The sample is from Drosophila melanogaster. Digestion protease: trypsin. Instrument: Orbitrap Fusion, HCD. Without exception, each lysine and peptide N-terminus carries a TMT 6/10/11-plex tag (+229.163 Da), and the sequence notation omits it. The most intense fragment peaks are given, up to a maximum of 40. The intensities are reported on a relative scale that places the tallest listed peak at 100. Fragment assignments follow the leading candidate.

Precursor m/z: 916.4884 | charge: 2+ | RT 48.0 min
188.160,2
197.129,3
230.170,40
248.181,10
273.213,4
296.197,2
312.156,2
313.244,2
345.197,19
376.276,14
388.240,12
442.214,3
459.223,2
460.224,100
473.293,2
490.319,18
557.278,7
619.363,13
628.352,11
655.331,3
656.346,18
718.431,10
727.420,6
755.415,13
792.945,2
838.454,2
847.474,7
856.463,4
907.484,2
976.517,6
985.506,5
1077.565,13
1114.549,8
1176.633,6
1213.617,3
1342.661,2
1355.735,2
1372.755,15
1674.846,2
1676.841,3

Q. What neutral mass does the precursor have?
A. Applying (m/z − 1.00728) × 2 yields 1830.962 Da.

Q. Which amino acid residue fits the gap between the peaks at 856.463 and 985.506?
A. The residue matching the gap of 129.043 is glutamate (E), residue mass 129.043.

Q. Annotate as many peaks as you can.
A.
ion	m/z
y1 +K	376.276
y2 +N	490.319
y3 +E	619.363
y4 +V	718.431
y5 +E	847.474
y6 +E	976.517
y7 +T	1077.565
y8 +V	1176.633
y10 +PV	1372.755
b1 +D	345.197
b2 +D	460.224
b3 +P	557.278
b4 +V	656.346
b5 +V	755.415
b6 +T	856.463
b7 +E	985.506
b8 +E	1114.549
b9 +V	1213.617
b10 +E	1342.661
y2-NH3	473.293
y10-NH3	1355.735
b2-H2O	442.214
b6-H2O	838.454
a4	628.352
a5	727.420
prec-H2O 2+	907.484
internal PV	197.129
internal PVV	296.197
internal DPV	312.156
internal PVVTEE	655.331
whole tag	230.170

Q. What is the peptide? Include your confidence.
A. DDPVVTEEVENK, probability 99%